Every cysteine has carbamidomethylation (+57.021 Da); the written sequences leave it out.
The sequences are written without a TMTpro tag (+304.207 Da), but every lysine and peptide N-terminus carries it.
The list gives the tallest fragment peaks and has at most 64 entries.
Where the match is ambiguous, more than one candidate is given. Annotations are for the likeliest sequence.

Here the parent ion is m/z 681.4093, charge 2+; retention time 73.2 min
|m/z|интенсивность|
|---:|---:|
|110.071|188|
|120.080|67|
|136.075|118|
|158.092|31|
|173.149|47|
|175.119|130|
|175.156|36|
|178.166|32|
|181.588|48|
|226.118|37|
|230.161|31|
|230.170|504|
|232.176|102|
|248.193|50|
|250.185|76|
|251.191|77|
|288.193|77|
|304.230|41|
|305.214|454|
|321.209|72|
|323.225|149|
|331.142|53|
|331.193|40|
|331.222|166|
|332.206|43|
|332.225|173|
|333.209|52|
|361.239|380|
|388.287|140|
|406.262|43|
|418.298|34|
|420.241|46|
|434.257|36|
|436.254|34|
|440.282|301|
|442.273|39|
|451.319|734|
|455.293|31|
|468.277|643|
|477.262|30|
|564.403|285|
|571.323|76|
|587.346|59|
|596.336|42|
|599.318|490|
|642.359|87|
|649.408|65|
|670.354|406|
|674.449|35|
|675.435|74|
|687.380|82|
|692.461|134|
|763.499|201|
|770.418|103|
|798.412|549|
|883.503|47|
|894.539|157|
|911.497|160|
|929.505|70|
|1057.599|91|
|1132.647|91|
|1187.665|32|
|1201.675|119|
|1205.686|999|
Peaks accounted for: 136.075 (immonium Y), 305.214 (tag ion), 331.142 (int GAMA), 440.282 (a1), 451.319 (y1), 468.277 (b1), 564.403 (y2), 596.336 (b3), 770.418 (a5), 798.412 (b5), 883.503 (a6), 894.539 (y6), 911.497 (b6)
Best candidate: YGAMALK
ID confidence: medium
Also possible: none

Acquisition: The specimen is from Mus musculus. The sample: material: chondrocytes; extract: total protein (unenriched); fraction: 05. The protease used was trypsin. Source instrument: Orbitrap Fusion Lumos.